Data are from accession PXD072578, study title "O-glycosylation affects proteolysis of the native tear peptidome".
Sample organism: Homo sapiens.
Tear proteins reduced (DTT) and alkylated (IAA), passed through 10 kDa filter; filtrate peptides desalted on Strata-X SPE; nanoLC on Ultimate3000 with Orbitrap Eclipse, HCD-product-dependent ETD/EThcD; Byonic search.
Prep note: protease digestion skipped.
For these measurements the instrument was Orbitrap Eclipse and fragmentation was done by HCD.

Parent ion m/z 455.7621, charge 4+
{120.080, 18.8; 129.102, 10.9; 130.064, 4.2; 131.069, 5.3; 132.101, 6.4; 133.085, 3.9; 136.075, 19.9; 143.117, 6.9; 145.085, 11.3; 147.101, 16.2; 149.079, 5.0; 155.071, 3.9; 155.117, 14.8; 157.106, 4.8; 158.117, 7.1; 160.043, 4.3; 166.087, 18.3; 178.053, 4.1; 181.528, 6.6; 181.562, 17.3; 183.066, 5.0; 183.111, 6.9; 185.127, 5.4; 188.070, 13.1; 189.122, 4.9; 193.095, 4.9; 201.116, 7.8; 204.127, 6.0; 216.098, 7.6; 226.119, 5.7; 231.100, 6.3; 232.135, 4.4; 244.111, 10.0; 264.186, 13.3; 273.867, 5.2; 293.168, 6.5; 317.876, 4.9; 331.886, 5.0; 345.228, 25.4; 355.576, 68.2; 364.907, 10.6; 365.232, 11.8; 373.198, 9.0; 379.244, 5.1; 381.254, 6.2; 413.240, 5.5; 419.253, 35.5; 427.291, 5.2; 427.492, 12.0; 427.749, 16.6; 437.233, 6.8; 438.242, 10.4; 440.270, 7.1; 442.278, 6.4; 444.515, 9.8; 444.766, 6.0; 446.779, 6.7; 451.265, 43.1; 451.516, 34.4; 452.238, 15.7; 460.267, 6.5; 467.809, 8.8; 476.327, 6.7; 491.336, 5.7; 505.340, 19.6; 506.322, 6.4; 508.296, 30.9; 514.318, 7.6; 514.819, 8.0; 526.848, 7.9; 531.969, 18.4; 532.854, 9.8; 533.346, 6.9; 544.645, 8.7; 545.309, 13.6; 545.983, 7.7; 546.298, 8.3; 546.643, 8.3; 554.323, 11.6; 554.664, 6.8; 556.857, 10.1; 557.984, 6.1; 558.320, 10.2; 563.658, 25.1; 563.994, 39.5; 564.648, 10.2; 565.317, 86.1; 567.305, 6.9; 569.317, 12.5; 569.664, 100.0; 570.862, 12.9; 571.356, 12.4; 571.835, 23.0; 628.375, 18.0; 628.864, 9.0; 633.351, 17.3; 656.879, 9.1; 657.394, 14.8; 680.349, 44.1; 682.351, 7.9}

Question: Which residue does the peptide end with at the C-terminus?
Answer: L/I = leucine or isoleucine.

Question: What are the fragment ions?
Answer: {"y1": 132.101, "imm Y": 136.075, "b2": 185.127, "y2": 189.122, "y3": 345.228, "b11^3": 419.253, "b4": 442.278, "prec-H2O^4": 451.265, "prec-NH3^4": 451.516, "y12^3": 460.267, "b9^2": 505.340, "y4": 508.296, "b14^3": 544.645, "y14^3": 545.983, "b15^3": 563.658, "b15^3 13C": 563.994, "y5": 565.317, "y15^3": 569.664, "b10^2": 570.862, "b11^2": 628.375, "y11^2": 633.351, "b12^2": 656.879, "y6": 680.349}

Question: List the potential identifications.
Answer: LARTLKRLGMDGYRGI (high, 99%)

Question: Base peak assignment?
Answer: It is y15^3 at m/z 569.664: the last 15 residues (ARTLKRLGMDGYRGI), charge 3+.

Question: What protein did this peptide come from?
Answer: Lysozyme C (LYZ, P61626), residues 26 to 41.

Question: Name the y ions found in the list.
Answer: y1, y2, y3, y4, y5, y6, y11, y12, y14 and y15.